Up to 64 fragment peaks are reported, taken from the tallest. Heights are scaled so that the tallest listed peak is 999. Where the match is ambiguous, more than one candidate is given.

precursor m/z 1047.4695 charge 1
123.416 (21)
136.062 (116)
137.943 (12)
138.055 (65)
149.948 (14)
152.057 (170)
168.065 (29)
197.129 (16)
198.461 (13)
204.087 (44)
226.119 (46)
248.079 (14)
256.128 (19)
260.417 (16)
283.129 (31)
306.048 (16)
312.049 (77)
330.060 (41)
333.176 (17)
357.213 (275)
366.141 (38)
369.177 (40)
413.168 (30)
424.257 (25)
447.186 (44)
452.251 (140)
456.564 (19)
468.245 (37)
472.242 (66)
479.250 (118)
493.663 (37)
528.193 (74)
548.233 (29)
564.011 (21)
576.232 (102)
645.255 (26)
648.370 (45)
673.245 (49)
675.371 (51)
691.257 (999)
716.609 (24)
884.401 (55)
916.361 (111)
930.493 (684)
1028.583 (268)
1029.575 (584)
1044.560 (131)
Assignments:
- 357.21: y3+ +PQL
- 472.24: y4+ +D
- 884.40: y8+
- 447.19: b4+
- 576.23: b5+ +E
- 691.26: b6+ +D
- 916.36: b8+ +PQ
- 673.25: b6-H2O+
- 548.23: a5+
- 413.17: int. PDAE
- 528.19: int. PDAED
Proposed peptide: YPDAEDPQL (confidence 0.99)
Molecular formula: C46H66N10O18
Monoisotopic mass: 1046.4557 Da
Explained intensity: 37%
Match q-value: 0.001
From protein: PH and SEC7 domain-containing protein 2 (PSD2, Q9BQI7)
Taxon: Homo sapiens
Neutral mass: 1046.462 Da

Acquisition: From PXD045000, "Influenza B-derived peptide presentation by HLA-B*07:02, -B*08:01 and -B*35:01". The sample was obtained from Homo sapiens. Experimental condition: strain: C1R.B*35:01; material: B-lymphoblastoid cells; genotype: transfected with HLA-B*35:01; treatment: uninfected; extract: HLA class I peptides immunopurified with W6/32 antibody; fraction: pool 3. Digestion protocol: none (no protease). Instrument: Q Exactive.